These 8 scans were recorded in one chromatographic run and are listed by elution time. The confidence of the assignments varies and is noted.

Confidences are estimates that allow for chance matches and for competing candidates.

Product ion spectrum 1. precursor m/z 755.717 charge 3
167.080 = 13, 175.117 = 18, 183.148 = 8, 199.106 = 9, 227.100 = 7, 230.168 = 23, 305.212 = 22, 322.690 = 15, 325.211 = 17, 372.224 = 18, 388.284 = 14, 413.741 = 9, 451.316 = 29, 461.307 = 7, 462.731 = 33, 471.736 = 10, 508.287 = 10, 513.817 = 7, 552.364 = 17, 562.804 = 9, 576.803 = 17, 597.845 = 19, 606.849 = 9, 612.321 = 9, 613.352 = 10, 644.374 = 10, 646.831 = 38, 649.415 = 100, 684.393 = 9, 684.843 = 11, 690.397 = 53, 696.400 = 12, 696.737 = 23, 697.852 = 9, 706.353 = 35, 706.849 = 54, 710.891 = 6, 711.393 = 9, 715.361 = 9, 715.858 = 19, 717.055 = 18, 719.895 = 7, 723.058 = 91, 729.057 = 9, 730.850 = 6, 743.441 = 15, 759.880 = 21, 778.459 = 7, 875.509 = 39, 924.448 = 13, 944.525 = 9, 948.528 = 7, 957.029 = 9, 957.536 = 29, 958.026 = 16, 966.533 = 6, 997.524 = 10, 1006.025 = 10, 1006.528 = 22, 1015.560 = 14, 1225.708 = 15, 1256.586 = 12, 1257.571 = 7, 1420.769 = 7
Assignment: [+304.2071]-RNS[+79.9663]VTPLAS[+79.9663]PEPTK[+304.2071]
Estimated probability: 0.99
Modified residues: a TMTpro tag on the N-terminus, phosphorylation on S3, phosphorylation on S9 and a TMTpro tag on K14
Interpreted peaks:
167.080 = 13 = ?, 175.117 = 18 = ?, 183.148 = 8 = ?, 199.106 = 9 = internal TP, 227.100 = 7 = internal PE, 230.168 = 23 = ?, 305.212 = 22 = cleaved tag, 322.690 = 15 = b3-H3PO4^2, 325.211 = 17 = y3^2, 372.224 = 18 = b4-H3PO4^2, 388.284 = 14 = ?, 413.741 = 9 = ?, 451.316 = 29 = y1, 461.307 = 7 = b1, 462.731 = 33 = b5-H2O^2, 471.736 = 10 = b5^2, 508.287 = 10 = y7-H3PO4^2, 513.817 = 7 = ?, 552.364 = 17 = y2, 562.804 = 9 = ?, 576.803 = 17 = b7^2, 597.845 = 19 = ?, 606.849 = 9 = ?, 612.321 = 9 = b8^2, 613.352 = 10 = y9-H3PO4^2, 644.374 = 10 = b3-H3PO4, 646.831 = 38 = b9-H3PO4^2, 649.415 = 100 = y3, 684.393 = 9 = ?, 684.843 = 11 = ?, 690.397 = 53 = ?, 696.400 = 12 = ?, 696.737 = 23 = ?, 697.852 = 9 = ?, 706.353 = 35 = ?, 706.849 = 54 = ?, 710.891 = 6 = ?, 711.393 = 9 = ?, 715.361 = 9 = ?, 715.858 = 19 = ?, 717.055 = 18 = ?, 719.895 = 7 = ?, 723.058 = 91 = precursor-H3PO4^3, 729.057 = 9 = ?, 730.850 = 6 = ?, 743.441 = 15 = b4-H3PO4, 759.880 = 21 = b11-H3PO4^2, 778.459 = 7 = y4, 875.509 = 39 = y5, 924.448 = 13 = b5-H2O, 944.525 = 9 = y6-H3PO4, 948.528 = 7 = ?, 957.029 = 9 = ?, 957.536 = 29 = ?, 958.026 = 16 = ?, 966.533 = 6 = ?, 997.524 = 10 = ?, 1006.025 = 10 = ?, 1006.528 = 22 = ?, 1015.560 = 14 = y7-H3PO4, 1225.708 = 15 = y9-H3PO4, 1256.586 = 12 = ?, 1257.571 = 7 = ?, 1420.769 = 7 = ?

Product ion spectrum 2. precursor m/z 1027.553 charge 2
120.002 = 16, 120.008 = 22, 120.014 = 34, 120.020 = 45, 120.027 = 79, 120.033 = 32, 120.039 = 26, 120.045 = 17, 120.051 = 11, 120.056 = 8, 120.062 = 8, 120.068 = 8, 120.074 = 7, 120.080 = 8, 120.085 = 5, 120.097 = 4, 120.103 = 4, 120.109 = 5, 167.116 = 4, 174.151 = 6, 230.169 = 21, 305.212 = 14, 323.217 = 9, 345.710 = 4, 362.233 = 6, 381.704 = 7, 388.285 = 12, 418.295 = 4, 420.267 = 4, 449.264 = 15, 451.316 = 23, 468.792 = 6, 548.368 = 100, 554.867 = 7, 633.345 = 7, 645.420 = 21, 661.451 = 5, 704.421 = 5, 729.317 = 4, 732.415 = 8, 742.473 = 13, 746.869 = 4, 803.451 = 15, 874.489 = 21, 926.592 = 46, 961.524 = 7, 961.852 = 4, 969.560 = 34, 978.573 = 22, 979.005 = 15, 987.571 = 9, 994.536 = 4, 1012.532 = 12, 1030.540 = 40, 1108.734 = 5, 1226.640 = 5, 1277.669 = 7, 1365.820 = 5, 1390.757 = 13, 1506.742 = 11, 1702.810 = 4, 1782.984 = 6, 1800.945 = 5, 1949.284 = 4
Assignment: [+304.2071]-GSPSVAASS[+79.9663]PPAIPK[+304.2071]
Estimated probability: 0.98
Modified residues: a TMTpro tag on the N-terminus, phosphorylation on S9 and a TMTpro tag on K15
Interpreted peaks:
120.002 = 16 = ?, 120.008 = 22 = ?, 120.014 = 34 = ?, 120.020 = 45 = ?, 120.027 = 79 = ?, 120.033 = 32 = ?, 120.039 = 26 = ?, 120.045 = 17 = ?, 120.051 = 11 = ?, 120.056 = 8 = ?, 120.062 = 8 = ?, 120.068 = 8 = ?, 120.074 = 7 = ?, 120.080 = 8 = ?, 120.085 = 5 = ?, 120.097 = 4 = ?, 120.103 = 4 = ?, 120.109 = 5 = ?, 167.116 = 4 = ?, 174.151 = 6 = ?, 230.169 = 21 = ?, 305.212 = 14 = cleaved tag, 323.217 = 9 = ?, 345.710 = 4 = ?, 362.233 = 6 = b1, 381.704 = 7 = ?, 388.285 = 12 = ?, 418.295 = 4 = ?, 420.267 = 4 = ?, 449.264 = 15 = b2, 451.316 = 23 = y1, 468.792 = 6 = ?, 548.368 = 100 = y2, 554.867 = 7 = ?, 633.345 = 7 = b4, 645.420 = 21 = ?, 661.451 = 5 = y3, 704.421 = 5 = a5, 729.317 = 4 = ?, 732.415 = 8 = b5, 742.473 = 13 = ?, 746.869 = 4 = ?, 803.451 = 15 = b6, 874.489 = 21 = b7, 926.592 = 46 = y6, 961.524 = 7 = b8, 961.852 = 4 = ?, 969.560 = 34 = ?, 978.573 = 22 = precursor-H3PO4^2, 979.005 = 15 = ?, 987.571 = 9 = ?, 994.536 = 4 = ?, 1012.532 = 12 = ?, 1030.540 = 40 = b9-H3PO4, 1108.734 = 5 = ?, 1226.640 = 5 = ?, 1277.669 = 7 = ?, 1365.820 = 5 = ?, 1390.757 = 13 = ?, 1506.742 = 11 = b13, 1702.810 = 4 = ?, 1782.984 = 6 = ?, 1800.945 = 5 = ?, 1949.284 = 4 = ?

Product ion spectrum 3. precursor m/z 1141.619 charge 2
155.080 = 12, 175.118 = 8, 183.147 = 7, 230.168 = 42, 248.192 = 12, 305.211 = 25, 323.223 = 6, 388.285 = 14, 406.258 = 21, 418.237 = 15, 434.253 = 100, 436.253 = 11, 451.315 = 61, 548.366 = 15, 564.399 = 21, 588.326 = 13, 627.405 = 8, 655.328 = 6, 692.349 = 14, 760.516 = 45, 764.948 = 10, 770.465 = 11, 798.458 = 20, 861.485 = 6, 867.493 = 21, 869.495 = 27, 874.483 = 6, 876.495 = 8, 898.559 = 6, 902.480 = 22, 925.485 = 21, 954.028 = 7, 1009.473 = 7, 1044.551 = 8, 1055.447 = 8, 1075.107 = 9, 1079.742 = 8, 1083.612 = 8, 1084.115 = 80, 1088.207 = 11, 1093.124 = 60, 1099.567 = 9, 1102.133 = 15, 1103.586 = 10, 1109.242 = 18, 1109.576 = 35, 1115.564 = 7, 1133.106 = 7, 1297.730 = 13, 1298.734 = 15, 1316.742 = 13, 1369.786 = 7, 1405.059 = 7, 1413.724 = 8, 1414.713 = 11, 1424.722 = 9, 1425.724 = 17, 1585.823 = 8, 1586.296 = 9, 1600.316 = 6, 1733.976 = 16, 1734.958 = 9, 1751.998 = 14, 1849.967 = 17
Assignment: [+304.2071]-EPGPIAPSTNSS[+79.9663]PVLK[+304.2071]
Estimated probability: 0.65
Not ruled out: [+304.2071]-EPGPIAPSTNS[+79.9663]SPVLK[+304.2071] [0.10]; [+304.2071]-EPGPIAPS[+79.9663]TNSSPVLK[+304.2071] [0.05]
Localization is not certain.
From protein: Separin (ESPL1, Q14674) | Position in protein: 1115-1130
Interpreted peaks (top candidate):
155.080 = 12 = ?, 175.118 = 8 = ?, 183.147 = 7 = ?, 230.168 = 42 = ?, 248.192 = 12 = ?, 305.211 = 25 = cleaved tag, 323.223 = 6 = ?, 388.285 = 14 = ?, 406.258 = 21 = a1, 418.237 = 15 = ?, 434.253 = 100 = b1, 436.253 = 11 = internal PGPIA, 451.315 = 61 = y1, 548.366 = 15 = ?, 564.399 = 21 = y2, 588.326 = 13 = b3, 627.405 = 8 = ?, 655.328 = 6 = ?, 692.349 = 14 = ?, 760.516 = 45 = y4, 764.948 = 10 = ?, 770.465 = 11 = a5, 798.458 = 20 = b5, 861.485 = 6 = ?, 867.493 = 21 = ?, 869.495 = 27 = b6, 874.483 = 6 = ?, 876.495 = 8 = ?, 898.559 = 6 = ?, 902.480 = 22 = ?, 925.485 = 21 = ?, 954.028 = 7 = ?, 1009.473 = 7 = ?, 1044.551 = 8 = ?, 1055.447 = 8 = ?, 1075.107 = 9 = ?, 1079.742 = 8 = ?, 1083.612 = 8 = ?, 1084.115 = 80 = ?, 1088.207 = 11 = ?, 1093.124 = 60 = ?, 1099.567 = 9 = ?, 1102.133 = 15 = ?, 1103.586 = 10 = ?, 1109.242 = 18 = ?, 1109.576 = 35 = ?, 1115.564 = 7 = ?, 1133.106 = 7 = precursor-NH3^2, 1297.730 = 13 = ?, 1298.734 = 15 = ?, 1316.742 = 13 = ?, 1369.786 = 7 = ?, 1405.059 = 7 = ?, 1413.724 = 8 = y10, 1414.713 = 11 = ?, 1424.722 = 9 = b12-H3PO4, 1425.724 = 17 = ?, 1585.823 = 8 = ?, 1586.296 = 9 = ?, 1600.316 = 6 = ?, 1733.976 = 16 = ?, 1734.958 = 9 = ?, 1751.998 = 14 = ?, 1849.967 = 17 = ?

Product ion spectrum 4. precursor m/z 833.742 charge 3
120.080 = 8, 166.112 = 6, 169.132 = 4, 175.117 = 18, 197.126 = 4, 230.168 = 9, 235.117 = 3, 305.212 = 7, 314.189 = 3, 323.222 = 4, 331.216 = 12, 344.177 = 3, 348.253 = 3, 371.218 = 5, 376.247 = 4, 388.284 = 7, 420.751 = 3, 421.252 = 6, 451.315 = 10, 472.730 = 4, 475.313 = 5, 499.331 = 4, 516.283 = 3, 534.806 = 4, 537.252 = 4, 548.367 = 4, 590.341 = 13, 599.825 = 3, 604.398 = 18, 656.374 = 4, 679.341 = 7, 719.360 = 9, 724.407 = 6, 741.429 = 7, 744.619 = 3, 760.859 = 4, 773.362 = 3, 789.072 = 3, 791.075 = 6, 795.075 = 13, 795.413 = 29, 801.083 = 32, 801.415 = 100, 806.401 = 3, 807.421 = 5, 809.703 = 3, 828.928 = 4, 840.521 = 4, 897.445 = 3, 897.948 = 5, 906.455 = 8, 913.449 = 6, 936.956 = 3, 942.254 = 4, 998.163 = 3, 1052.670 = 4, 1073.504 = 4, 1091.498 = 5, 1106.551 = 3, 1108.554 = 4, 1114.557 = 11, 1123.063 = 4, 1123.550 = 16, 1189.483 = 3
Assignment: [+304.2071]-AVDS[+79.9663]SSEEIEVEVPVVDRR
Estimated probability: 0.40
Not ruled out: [+304.2071]-AVDSS[+79.9663]SEEIEVEVPVVDRR [0.30]; [+304.2071]-AVDSSS[+79.9663]EEIEVEVPVVDRR [0.30]
Localization is not certain.
From protein: Soluble lamin-associated protein of 75 kDa (FAM169A, Q9Y6X4) | Position in protein: 632-650
Interpreted peaks (top candidate):
120.080 = 8 = ?, 166.112 = 6 = y2^2, 169.132 = 4 = ?, 175.117 = 18 = y1, 197.126 = 4 = ?, 230.168 = 9 = ?, 235.117 = 3 = ?, 305.212 = 7 = cleaved tag, 314.189 = 3 = y2-NH3, 323.222 = 4 = ?, 331.216 = 12 = y2, 344.177 = 3 = ?, 348.253 = 3 = a1, 371.218 = 5 = y6^2, 376.247 = 4 = b1, 388.284 = 7 = ?, 420.751 = 3 = y7^2, 421.252 = 6 = ?, 451.315 = 10 = ?, 472.730 = 4 = ?, 475.313 = 5 = b2, 499.331 = 4 = ?, 516.283 = 3 = ?, 534.806 = 4 = y9^2, 537.252 = 4 = ?, 548.367 = 4 = ?, 590.341 = 13 = b3, 599.825 = 3 = ?, 604.398 = 18 = ?, 656.374 = 4 = ?, 679.341 = 7 = ?, 719.360 = 9 = ?, 724.407 = 6 = y6-NH3, 741.429 = 7 = y6, 744.619 = 3 = ?, 760.859 = 4 = ?, 773.362 = 3 = ?, 789.072 = 3 = ?, 791.075 = 6 = ?, 795.075 = 13 = ?, 795.413 = 29 = ?, 801.083 = 32 = precursor-H3PO4^3, 801.415 = 100 = ?, 806.401 = 3 = ?, 807.421 = 5 = ?, 809.703 = 3 = ?, 828.928 = 4 = ?, 840.521 = 4 = ?, 897.445 = 3 = ?, 897.948 = 5 = ?, 906.455 = 8 = y16-H3PO4^2, 913.449 = 6 = ?, 936.956 = 3 = ?, 942.254 = 4 = ?, 998.163 = 3 = ?, 1052.670 = 4 = ?, 1073.504 = 4 = ?, 1091.498 = 5 = b8-H3PO4, 1106.551 = 3 = ?, 1108.554 = 4 = ?, 1114.557 = 11 = ?, 1123.063 = 4 = ?, 1123.550 = 16 = ?, 1189.483 = 3 = b8

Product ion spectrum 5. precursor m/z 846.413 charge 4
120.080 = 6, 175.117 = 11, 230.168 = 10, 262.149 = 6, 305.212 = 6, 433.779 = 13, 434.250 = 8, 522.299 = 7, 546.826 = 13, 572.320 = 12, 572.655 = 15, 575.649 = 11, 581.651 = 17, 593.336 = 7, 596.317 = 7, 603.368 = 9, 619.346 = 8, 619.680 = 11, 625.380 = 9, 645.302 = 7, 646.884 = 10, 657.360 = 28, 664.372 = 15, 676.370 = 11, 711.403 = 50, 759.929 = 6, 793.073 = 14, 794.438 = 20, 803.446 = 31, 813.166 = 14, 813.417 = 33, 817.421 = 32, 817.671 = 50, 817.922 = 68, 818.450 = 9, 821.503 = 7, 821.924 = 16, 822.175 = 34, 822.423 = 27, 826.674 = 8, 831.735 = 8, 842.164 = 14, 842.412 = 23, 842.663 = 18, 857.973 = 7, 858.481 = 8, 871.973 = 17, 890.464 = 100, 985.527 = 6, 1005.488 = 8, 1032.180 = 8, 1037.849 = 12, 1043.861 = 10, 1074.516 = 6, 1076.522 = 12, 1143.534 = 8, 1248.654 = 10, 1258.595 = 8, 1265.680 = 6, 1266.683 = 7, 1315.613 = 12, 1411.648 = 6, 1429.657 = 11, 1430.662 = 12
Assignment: [+304.2071]-EK[+304.2071]PELSEPSHLNGPSS[+79.9663]DPEAAFLSR
Estimated probability: 0.80
Not ruled out: [+304.2071]-EK[+304.2071]PELSEPSHLNGPS[+79.9663]SDPEAAFLSR [0.15]
Localization is not certain.
From protein: Serine/threonine-protein kinase WNK1 (WNK1, Q9H4A3) | Position in protein: 1997-2021
Interpreted peaks (top candidate):
120.080 = 6 = immonium F, 175.117 = 11 = y1, 230.168 = 10 = ?, 262.149 = 6 = y2, 305.212 = 6 = cleaved tag, 433.779 = 13 = b2^2, 434.250 = 8 = b1, 522.299 = 7 = y4, 546.826 = 13 = b4^2, 572.320 = 12 = ?, 572.655 = 15 = ?, 575.649 = 11 = ?, 581.651 = 17 = b10^3, 593.336 = 7 = y5, 596.317 = 7 = ?, 603.368 = 9 = b5^2, 619.346 = 8 = b11^3, 619.680 = 11 = b11^3+i, 625.380 = 9 = ?, 645.302 = 7 = ?, 646.884 = 10 = b6^2, 657.360 = 28 = b12^3, 664.372 = 15 = y6, 676.370 = 11 = b13^3, 711.403 = 50 = b7^2, 759.929 = 6 = b8^2, 793.073 = 14 = ?, 794.438 = 20 = b9-H2O^2, 803.446 = 31 = b9^2, 813.166 = 14 = ?, 813.417 = 33 = ?, 817.421 = 32 = ?, 817.671 = 50 = ?, 817.922 = 68 = ?, 818.450 = 9 = ?, 821.503 = 7 = ?, 821.924 = 16 = precursor-H3PO4^4, 822.175 = 34 = precursor-H3PO4^4+i, 822.423 = 27 = precursor-H3PO4^4+2i, 826.674 = 8 = ?, 831.735 = 8 = b17^3, 842.164 = 14 = precursor-NH3^4, 842.412 = 23 = precursor-NH3^4+i, 842.663 = 18 = precursor-NH3^4+2i, 857.973 = 7 = ?, 858.481 = 8 = ?, 871.973 = 17 = b10^2, 890.464 = 100 = y8, 985.527 = 6 = b12^2, 1005.488 = 8 = y9, 1032.180 = 8 = ?, 1037.849 = 12 = ?, 1043.861 = 10 = ?, 1074.516 = 6 = y10-H3PO4, 1076.522 = 12 = ?, 1143.534 = 8 = ?, 1248.654 = 10 = ?, 1258.595 = 8 = y12-H3PO4, 1265.680 = 6 = ?, 1266.683 = 7 = ?, 1315.613 = 12 = y13-H3PO4, 1411.648 = 6 = ?, 1429.657 = 11 = y14-H3PO4, 1430.662 = 12 = y14-H3PO4+i

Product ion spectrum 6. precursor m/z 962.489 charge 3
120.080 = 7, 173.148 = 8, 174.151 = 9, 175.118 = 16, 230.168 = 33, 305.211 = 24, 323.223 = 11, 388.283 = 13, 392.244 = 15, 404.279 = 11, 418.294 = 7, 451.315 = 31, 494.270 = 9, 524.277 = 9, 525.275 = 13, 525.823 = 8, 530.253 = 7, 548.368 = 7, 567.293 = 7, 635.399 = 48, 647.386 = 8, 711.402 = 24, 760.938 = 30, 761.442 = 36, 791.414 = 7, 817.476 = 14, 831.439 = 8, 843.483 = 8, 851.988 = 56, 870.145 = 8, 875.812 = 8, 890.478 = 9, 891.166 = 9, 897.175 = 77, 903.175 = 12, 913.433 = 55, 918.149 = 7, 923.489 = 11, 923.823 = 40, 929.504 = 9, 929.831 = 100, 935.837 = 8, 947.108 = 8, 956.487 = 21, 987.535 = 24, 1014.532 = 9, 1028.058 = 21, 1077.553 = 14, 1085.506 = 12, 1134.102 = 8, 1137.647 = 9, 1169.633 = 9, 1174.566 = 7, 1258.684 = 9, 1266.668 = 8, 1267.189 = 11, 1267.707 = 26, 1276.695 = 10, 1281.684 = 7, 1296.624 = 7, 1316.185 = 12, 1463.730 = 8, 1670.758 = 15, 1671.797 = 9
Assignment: [+304.2071]-SPEK[+304.2071]IEEVLS[+79.9663]PEGS[+79.9663]PSK[+304.2071]
Estimated probability: 0.99
Modified residues: a TMTpro tag on the N-terminus, a TMTpro tag on K4, phosphorylation on S10, phosphorylation on S14 and a TMTpro tag on K17
Interpreted peaks:
120.080 = 7 = ?, 173.148 = 8 = ?, 174.151 = 9 = ?, 175.118 = 16 = ?, 230.168 = 33 = ?, 305.211 = 24 = cleaved tag, 323.223 = 11 = ?, 388.283 = 13 = ?, 392.244 = 15 = b1, 404.279 = 11 = ?, 418.294 = 7 = ?, 451.315 = 31 = y1, 494.270 = 9 = y7-H3PO4^2, 524.277 = 9 = ?, 525.275 = 13 = ?, 525.823 = 8 = b4^2, 530.253 = 7 = ?, 548.368 = 7 = ?, 567.293 = 7 = ?, 635.399 = 48 = y3, 647.386 = 8 = ?, 711.402 = 24 = b7^2, 760.938 = 30 = b8^2, 761.442 = 36 = y5-H3PO4, 791.414 = 7 = ?, 817.476 = 14 = b9^2, 831.439 = 8 = ?, 843.483 = 8 = ?, 851.988 = 56 = b10-H3PO4^2, 870.145 = 8 = ?, 875.812 = 8 = ?, 890.478 = 9 = y6-H3PO4, 891.166 = 9 = ?, 897.175 = 77 = ?, 903.175 = 12 = ?, 913.433 = 55 = ?, 918.149 = 7 = ?, 923.489 = 11 = ?, 923.823 = 40 = ?, 929.504 = 9 = ?, 929.831 = 100 = precursor-H3PO4^3, 935.837 = 8 = ?, 947.108 = 8 = ?, 956.487 = 21 = precursor-H2O^3, 987.535 = 24 = y7-H3PO4, 1014.532 = 9 = ?, 1028.058 = 21 = ?, 1077.553 = 14 = ?, 1085.506 = 12 = y7, 1134.102 = 8 = ?, 1137.647 = 9 = ?, 1169.633 = 9 = ?, 1174.566 = 7 = b15^2, 1258.684 = 9 = ?, 1266.668 = 8 = ?, 1267.189 = 11 = ?, 1267.707 = 26 = ?, 1276.695 = 10 = ?, 1281.684 = 7 = ?, 1296.624 = 7 = ?, 1316.185 = 12 = ?, 1463.730 = 8 = ?, 1670.758 = 15 = ?, 1671.797 = 9 = ?

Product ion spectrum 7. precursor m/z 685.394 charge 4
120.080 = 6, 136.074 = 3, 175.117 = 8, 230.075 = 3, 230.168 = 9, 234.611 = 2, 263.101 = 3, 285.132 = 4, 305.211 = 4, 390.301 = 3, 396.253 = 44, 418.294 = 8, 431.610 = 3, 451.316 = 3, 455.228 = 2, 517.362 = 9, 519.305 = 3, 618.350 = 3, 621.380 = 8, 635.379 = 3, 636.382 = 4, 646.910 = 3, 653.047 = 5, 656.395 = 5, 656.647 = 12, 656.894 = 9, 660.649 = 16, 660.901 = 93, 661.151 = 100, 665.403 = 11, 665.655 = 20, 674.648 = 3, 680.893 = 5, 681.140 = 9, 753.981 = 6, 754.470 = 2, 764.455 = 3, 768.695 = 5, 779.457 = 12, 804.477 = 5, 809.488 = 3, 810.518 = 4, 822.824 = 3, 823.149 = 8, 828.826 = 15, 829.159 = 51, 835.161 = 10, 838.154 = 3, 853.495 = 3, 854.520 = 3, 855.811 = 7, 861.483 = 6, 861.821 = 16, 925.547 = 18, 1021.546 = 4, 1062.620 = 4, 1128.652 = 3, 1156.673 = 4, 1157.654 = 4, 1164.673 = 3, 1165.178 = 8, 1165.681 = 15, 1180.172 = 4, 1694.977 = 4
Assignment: [+304.2071]-LVFDNQLTIK[+304.2071]S[+79.9663]PSK[+304.2071]R
Estimated probability: 0.98
Modified residues: a TMTpro tag on the N-terminus, a TMTpro tag on K10, phosphorylation on S11 and a TMTpro tag on K14 | From protein: Cell division control protein 6 homolog (CDC6, Q99741) | Position in protein: 96-110
Interpreted peaks:
120.080 = 6 = immonium F, 136.074 = 3 = ?, 175.117 = 8 = y1, 230.075 = 3 = ?, 230.168 = 9 = ?, 234.611 = 2 = ?, 263.101 = 3 = ?, 285.132 = 4 = ?, 305.211 = 4 = cleaved tag, 390.301 = 3 = a1, 396.253 = 44 = y4^2, 418.294 = 8 = b1, 431.610 = 3 = ?, 451.316 = 3 = ?, 455.228 = 2 = ?, 517.362 = 9 = b2, 519.305 = 3 = ?, 618.350 = 3 = ?, 621.380 = 8 = ?, 635.379 = 3 = ?, 636.382 = 4 = ?, 646.910 = 3 = y6-H3PO4^2, 653.047 = 5 = ?, 656.395 = 5 = ?, 656.647 = 12 = ?, 656.894 = 9 = ?, 660.649 = 16 = ?, 660.901 = 93 = precursor-H3PO4^4, 661.151 = 100 = precursor-H3PO4^4+i, 665.403 = 11 = ?, 665.655 = 20 = ?, 674.648 = 3 = ?, 680.893 = 5 = precursor-H2O^4, 681.140 = 9 = precursor-NH3^4, 753.981 = 6 = y8-H3PO4^2, 754.470 = 2 = ?, 764.455 = 3 = ?, 768.695 = 5 = ?, 779.457 = 12 = b4, 804.477 = 5 = ?, 809.488 = 3 = ?, 810.518 = 4 = y9-H3PO4^2, 822.824 = 3 = ?, 823.149 = 8 = ?, 828.826 = 15 = ?, 829.159 = 51 = ?, 835.161 = 10 = ?, 838.154 = 3 = ?, 853.495 = 3 = ?, 854.520 = 3 = ?, 855.811 = 7 = ?, 861.483 = 6 = ?, 861.821 = 16 = ?, 925.547 = 18 = b11-H3PO4^2, 1021.546 = 4 = b6, 1062.620 = 4 = y13-H3PO4^2, 1128.652 = 3 = ?, 1156.673 = 4 = ?, 1157.654 = 4 = ?, 1164.673 = 3 = ?, 1165.178 = 8 = ?, 1165.681 = 15 = ?, 1180.172 = 4 = ?, 1694.977 = 4 = ?

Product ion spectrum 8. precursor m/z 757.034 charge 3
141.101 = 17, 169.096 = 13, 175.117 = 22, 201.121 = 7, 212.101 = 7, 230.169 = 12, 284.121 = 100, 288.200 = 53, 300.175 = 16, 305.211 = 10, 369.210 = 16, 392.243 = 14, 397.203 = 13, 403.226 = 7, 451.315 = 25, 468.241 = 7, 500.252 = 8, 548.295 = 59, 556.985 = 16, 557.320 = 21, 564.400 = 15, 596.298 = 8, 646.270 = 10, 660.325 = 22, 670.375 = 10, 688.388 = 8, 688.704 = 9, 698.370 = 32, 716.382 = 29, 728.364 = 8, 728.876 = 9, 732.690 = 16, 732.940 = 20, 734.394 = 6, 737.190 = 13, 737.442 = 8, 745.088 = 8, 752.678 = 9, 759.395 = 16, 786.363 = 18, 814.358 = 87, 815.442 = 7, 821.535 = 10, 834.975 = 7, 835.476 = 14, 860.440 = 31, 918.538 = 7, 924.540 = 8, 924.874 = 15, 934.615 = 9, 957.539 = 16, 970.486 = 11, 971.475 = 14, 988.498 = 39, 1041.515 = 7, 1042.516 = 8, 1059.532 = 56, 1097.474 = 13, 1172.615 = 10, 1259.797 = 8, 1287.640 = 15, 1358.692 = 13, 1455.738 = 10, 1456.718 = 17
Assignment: [+304.2071]-SSS[+79.9663]PAPADIAQTVQEDLR
Estimated probability: 0.70
Not ruled out: [+304.2071]-SS[+79.9663]SPAPADIAQTVQEDLR [0.25]
Localization is not certain.
Interpreted peaks (top candidate):
141.101 = 17 = internal PA-CO, 169.096 = 13 = internal PA, 175.117 = 22 = y1, 201.121 = 7 = internal TV, 212.101 = 7 = ?, 230.169 = 12 = ?, 284.121 = 100 = internal PAD, 288.200 = 53 = y2, 300.175 = 16 = ?, 305.211 = 10 = cleaved tag, 369.210 = 16 = ?, 392.243 = 14 = b1, 397.203 = 13 = internal PADI, 403.226 = 7 = y3, 451.315 = 25 = ?, 468.241 = 7 = internal PADIA, 500.252 = 8 = ?, 548.295 = 59 = b3-H3PO4, 556.985 = 16 = ?, 557.320 = 21 = ?, 564.400 = 15 = ?, 596.298 = 8 = internal PADIAQ, 646.270 = 10 = b3, 660.325 = 22 = y5, 670.375 = 10 = ?, 688.388 = 8 = ?, 688.704 = 9 = ?, 698.370 = 32 = ?, 716.382 = 29 = b5-H3PO4, 728.364 = 8 = y13^2, 728.876 = 9 = ?, 732.690 = 16 = ?, 732.940 = 20 = ?, 734.394 = 6 = ?, 737.190 = 13 = ?, 737.442 = 8 = ?, 745.088 = 8 = ?, 752.678 = 9 = ?, 759.395 = 16 = y6, 786.363 = 18 = a5, 814.358 = 87 = b5, 815.442 = 7 = ?, 821.535 = 10 = ?, 834.975 = 7 = ?, 835.476 = 14 = ?, 860.440 = 31 = y7, 918.538 = 7 = ?, 924.540 = 8 = ?, 924.874 = 15 = ?, 934.615 = 9 = ?, 957.539 = 16 = ?, 970.486 = 11 = y8-H2O, 971.475 = 14 = y8-NH3, 988.498 = 39 = y8, 1041.515 = 7 = y9-H2O, 1042.516 = 8 = y9-H2O+i, 1059.532 = 56 = y9, 1097.474 = 13 = b8, 1172.615 = 10 = y10, 1259.797 = 8 = ?, 1287.640 = 15 = y11, 1358.692 = 13 = ?, 1455.738 = 10 = y13, 1456.718 = 17 = ?

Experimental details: Organisms in this study: Homo sapiens and Bos taurus. The study develops a post-labelling treatment to reverse over-labelling of serine, threonine and tyrosine residues by NHS-ester isobaric (TMT) reagents, aiming to improve identification and quantitation. A BSA/casein digest was treated with methanol, ammonium hydroxide, hydroxylamine or methylamine, and TMTpro-labelled Expi293 human cell peptides were quenched with Tris, hydroxylamine or methylamine, then pooled and phospho-enriched to test compatibility with phosphopeptides. The sample: strain: Expi293; material: cell line tryptic peptides; treatment: pooled quench conditions; extract: phosphopeptide enriched (Zr IMAC); pooled channels: Tris, hydroxylamine, methylamine quench. Peptides were generated by digestion with trypsin. Fragment spectra were generated by HCD and measured on Orbitrap Ascend.